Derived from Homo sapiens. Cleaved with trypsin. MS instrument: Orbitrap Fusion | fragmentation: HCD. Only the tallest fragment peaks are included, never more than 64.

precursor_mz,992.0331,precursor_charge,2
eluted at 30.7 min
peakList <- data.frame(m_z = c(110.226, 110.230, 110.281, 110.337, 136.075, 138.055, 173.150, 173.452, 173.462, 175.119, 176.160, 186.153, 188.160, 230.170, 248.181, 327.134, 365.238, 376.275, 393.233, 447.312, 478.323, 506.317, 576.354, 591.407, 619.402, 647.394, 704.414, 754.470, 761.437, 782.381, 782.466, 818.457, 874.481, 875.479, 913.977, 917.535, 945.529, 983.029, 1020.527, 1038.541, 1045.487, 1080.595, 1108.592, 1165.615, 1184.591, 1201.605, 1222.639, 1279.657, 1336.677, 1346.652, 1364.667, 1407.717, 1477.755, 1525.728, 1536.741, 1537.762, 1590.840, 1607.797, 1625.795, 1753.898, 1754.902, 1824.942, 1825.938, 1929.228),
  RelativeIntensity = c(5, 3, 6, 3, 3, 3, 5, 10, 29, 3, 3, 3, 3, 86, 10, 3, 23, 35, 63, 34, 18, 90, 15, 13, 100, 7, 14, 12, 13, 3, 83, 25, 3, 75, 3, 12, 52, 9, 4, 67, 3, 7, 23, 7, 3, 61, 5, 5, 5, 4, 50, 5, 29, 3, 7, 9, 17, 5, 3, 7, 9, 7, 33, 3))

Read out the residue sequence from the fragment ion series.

At charge 2+, a precursor m/z of 992.0331 gives a neutral mass of 1982.052 Da.

y series | from C-terminus | start H2O + H+ (19.018):
y1 376.275: +357.257 = K(+229.16)
y2 447.312: +71.037 = A
y3 576.354: +129.042 = E
y4 647.394: +71.040 = A
y5 704.414: +57.020 = G
y6 761.437: +57.023 = G
y7 818.457: +57.020 = G
y8 875.479: +57.022 = G
y9 1038.541: +163.062 = Y
y10 1201.605: +163.064 = Y
y11 1364.667: +163.062 = Y
y12 1477.755: +113.088 = L/I
y13 1590.840: +113.085 = L/I
End of the y ladder to MH+: 392.22 = Y with the terminal +229.16

The b-ion series, read from the N-terminus, with a start of 1.007 (one proton):
b1 393.233: +392.226 = Y with the terminal +229.16
b2 506.317: +113.084 = L/I
b3 619.402: +113.085 = L/I
b4 782.466: +163.064 = Y
b5 945.529: +163.063 = Y
b6 1108.592: +163.063 = Y
b7 1165.615: +57.023 = G
b8 1222.639: +57.024 = G
b9 1279.657: +57.018 = G
b10 1336.677: +57.020 = G
b11 1407.717: +71.040 = A
b13 1607.797: +200.080 = maybe A + E; order not shown
Last b ion to whole peptide (MH+, less water): 357.25 = K(+229.16)

This spectrum was matched to [TMT6plex]-YLLYYYGGGGAEAK[TMT6plex], which has a computed mass of 1982.056 Da. The steps do not tell L from I, so the letters chosen there are not shown by the ladders.

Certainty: 0.99
Fragment assignments:
376.275 y1
447.312 y2
576.354 y3
647.394 y4
704.414 y5
761.437 y6
818.457 y7
875.479 y8
1038.541 y9
1201.605 y10
1364.667 y11
1477.755 y12
1590.840 y13
393.233 b1
506.317 b2
619.402 b3
782.466 b4
945.529 b5
1108.592 b6
1165.615 b7
1222.639 b8
1279.657 b9
1336.677 b10
1407.717 b11
1607.797 b13
1020.527 y9-H2O
1346.652 y11-H2O
365.238 a1
478.323 a2
591.407 a3
754.470 a4
917.535 a5
1080.595 a6
983.029 prec-H2O^2
327.134 int YY
136.075 imm Y
230.170 whole tag